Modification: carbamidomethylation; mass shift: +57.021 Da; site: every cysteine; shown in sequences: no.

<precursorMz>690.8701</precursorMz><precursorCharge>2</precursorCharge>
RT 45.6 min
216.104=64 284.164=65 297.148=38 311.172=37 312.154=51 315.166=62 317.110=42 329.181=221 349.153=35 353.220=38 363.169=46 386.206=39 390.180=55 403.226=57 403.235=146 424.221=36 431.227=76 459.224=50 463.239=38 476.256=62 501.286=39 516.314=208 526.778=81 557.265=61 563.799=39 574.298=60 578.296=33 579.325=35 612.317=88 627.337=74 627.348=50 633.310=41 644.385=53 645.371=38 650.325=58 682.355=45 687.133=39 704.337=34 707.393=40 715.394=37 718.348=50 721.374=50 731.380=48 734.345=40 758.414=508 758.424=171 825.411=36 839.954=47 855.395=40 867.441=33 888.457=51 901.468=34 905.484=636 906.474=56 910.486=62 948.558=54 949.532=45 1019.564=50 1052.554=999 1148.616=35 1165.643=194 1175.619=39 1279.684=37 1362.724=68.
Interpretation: TNIFFNQLANAK, 0.99
Monoisotopic mass: 1379.7197 Da
Precursor error: +4.3 ppm
Backbone bonds with an ion: 8 of 11
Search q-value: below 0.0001
Precursor neutral mass: 1379.726 Da
Matched peaks: y4 = 403.226, y5 +L = 516.314, y6 +Q = 644.385, y7 +N = 758.414, y8 +F = 905.484, y9 +F = 1052.554, y9²⁺ = 526.778, y10 +I = 1165.643, y11 +N = 1279.684, b3 +TNI = 329.181, b4 +F = 476.256, y3-NH3 = 315.166, y4-NH3 = 386.206, y6-NH3 = 627.348, y8-NH3 = 888.457, y10-NH3 = 1148.616, b3-H2O = 311.172, b3-NH3 = 312.154, b4-NH3 = 459.224, precursor-NH3²⁺ = 682.355, int. FNQ = 390.180

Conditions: The sample material stems from Chryseobacterium nematophagum. Recorded for this sample: material: culture supernatant (secreted proteins); genotype: wild type; time: overnight culture; extract: TCA precipitation. The protease used was trypsin. The experiment used timsTOF HT as its mass spectrometer.